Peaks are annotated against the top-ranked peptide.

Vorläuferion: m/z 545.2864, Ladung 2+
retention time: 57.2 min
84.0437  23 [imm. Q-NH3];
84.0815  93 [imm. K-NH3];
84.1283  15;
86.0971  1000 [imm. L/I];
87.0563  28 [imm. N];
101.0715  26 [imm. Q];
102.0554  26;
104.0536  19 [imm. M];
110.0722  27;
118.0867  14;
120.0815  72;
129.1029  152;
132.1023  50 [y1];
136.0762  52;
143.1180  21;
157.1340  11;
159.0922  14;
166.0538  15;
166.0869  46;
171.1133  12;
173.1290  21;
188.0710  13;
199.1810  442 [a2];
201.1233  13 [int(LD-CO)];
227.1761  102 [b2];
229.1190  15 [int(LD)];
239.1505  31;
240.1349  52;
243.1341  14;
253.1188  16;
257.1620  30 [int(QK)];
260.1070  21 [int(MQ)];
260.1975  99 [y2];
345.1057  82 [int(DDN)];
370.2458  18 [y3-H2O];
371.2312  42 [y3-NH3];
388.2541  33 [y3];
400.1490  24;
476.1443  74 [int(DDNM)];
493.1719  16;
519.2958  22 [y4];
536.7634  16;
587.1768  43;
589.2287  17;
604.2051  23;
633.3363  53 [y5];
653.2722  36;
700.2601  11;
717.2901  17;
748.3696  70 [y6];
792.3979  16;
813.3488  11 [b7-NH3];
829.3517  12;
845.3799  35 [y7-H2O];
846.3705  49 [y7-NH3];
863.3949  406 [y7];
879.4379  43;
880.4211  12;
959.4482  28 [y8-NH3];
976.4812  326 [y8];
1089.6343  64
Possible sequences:
1) ILDDNMQKL - firm
Mods: none | Calculated mass: 1088.5536 Da | Precursor mass error: +4.3 ppm | Explained intensity: 77% | Bond coverage: 8 of 8 | Protein match: Acyl-CoA synthetase short-chain family member 3, mitochondrial (ACSS3, Q9H6R3) | Location: 486-494 | Taxon: Homo sapiens | Precursor neutral mass: 1088.558 Da | Stretches of unproven order: none

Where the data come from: The specimen is from Homo sapiens. Sample details: extract: MHC class I immunoprecipitated peptides. No protease was used to prepare these peptides. Run on orbitrap.